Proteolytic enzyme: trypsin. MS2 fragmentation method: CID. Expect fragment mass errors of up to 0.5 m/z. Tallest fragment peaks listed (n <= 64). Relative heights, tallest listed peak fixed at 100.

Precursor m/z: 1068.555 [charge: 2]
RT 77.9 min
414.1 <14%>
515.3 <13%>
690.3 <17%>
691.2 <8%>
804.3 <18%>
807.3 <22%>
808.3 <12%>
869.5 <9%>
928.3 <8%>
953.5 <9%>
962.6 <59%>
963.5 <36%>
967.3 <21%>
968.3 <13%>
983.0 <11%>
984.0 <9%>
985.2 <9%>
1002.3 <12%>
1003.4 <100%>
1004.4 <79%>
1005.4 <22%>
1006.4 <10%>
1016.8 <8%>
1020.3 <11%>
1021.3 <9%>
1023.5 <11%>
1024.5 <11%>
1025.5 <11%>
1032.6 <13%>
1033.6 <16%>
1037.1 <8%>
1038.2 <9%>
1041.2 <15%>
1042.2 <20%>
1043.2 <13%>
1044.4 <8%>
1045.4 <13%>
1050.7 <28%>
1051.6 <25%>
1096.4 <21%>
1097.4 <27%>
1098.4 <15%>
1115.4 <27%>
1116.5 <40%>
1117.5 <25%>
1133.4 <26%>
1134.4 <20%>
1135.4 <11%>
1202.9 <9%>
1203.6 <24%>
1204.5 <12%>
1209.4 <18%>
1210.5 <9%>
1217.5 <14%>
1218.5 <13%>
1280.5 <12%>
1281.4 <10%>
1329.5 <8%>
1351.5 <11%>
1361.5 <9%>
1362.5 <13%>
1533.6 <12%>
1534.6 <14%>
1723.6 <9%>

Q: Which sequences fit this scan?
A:
1. VIWGFGDGSTLPVYETPIGK: 0.99

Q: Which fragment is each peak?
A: y4 414.1 | y5 515.3 | a8 804.3 | y7 807.3 | y7 iso1 808.3 | y17 2+ 869.5 | y18 2+ 962.6 | b10-H2O 1002.3 | y9 1003.4 | y9 iso1 1004.4 | b10 1020.3 | b10 iso1 1021.3 | b11-H2O 1115.4 | y10 1116.5 | y10 iso1 1117.5 | b11 1133.4 | b11 iso1 1134.4 | y11 1217.5 | y11 iso1 1218.5 | b13 1329.5 | y13 1361.5 | y15 1533.6 | y15 iso1 1534.6

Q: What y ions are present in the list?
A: y4, y5, y7, y9, y10, y11, y13, y15, y17 and y18.

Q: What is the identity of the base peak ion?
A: The peak at m/z 1003.4 comes from y9, that is, the last 9 residues (PVYETPIGK), charge 1+.

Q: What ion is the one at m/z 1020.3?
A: Assignment for m/z 1020.3: b10, i.e. the first 10 residues (VIWGFGDGST), charge 1+.